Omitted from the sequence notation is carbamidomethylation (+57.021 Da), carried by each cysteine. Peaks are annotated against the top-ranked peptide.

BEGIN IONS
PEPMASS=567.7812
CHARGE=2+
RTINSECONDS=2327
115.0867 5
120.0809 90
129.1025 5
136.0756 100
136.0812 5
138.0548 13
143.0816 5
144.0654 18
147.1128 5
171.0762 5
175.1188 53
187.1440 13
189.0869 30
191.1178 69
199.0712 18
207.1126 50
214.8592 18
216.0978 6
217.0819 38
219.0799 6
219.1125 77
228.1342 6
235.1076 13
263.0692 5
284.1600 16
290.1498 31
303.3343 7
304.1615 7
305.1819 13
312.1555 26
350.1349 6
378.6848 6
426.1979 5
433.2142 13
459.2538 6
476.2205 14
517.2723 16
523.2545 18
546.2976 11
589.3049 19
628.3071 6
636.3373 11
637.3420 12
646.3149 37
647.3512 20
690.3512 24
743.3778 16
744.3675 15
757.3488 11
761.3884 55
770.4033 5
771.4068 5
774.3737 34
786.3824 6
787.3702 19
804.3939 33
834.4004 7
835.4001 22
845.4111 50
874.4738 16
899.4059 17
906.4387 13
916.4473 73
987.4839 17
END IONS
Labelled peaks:
m/z 115.0867: internal-AA-CO
m/z 120.0809: F immonium
m/z 143.0816: internal-AA
m/z 175.1188: y1+
m/z 191.1178: a2+
m/z 219.1125: b2+
m/z 290.1498: b3+
m/z 304.1615: y2+
m/z 378.6848: y6-H2O++
m/z 517.2723: y4+
m/z 628.3071: y5-H2O+
m/z 646.3149: y5+
m/z 757.3488: y6-NH3+
m/z 774.3737: y6+
m/z 845.4111: y7+
m/z 916.4473: y8+
m/z 987.4839: y9+
Proposed peptides: {"FAAAQENVER": "confident"}
Modified residues: none; Chemical formula: C48H75N15O17; Theoretical neutral mass: 1133.5465 Da; Precursor mass error: +1.2 ppm; Explained intensity: 42%; Backbone bonds with an ion: 8 of 9; Observed mass: 1133.548 Da; Order not shown by the fragments: N7-V8
Probable co-eluting peptide: YADM[Oxidation]LAM[Oxidation]SAK, 2+, precursor 566.75. Ions: y1+ 147.1128, b2+ 235.1076, y3+ 305.1819, b3+ 350.1349, y5+ 523.2545, y6+ 636.3373

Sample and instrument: Peptides were produced with trypsin as the protease. Run on Q Exactive HF.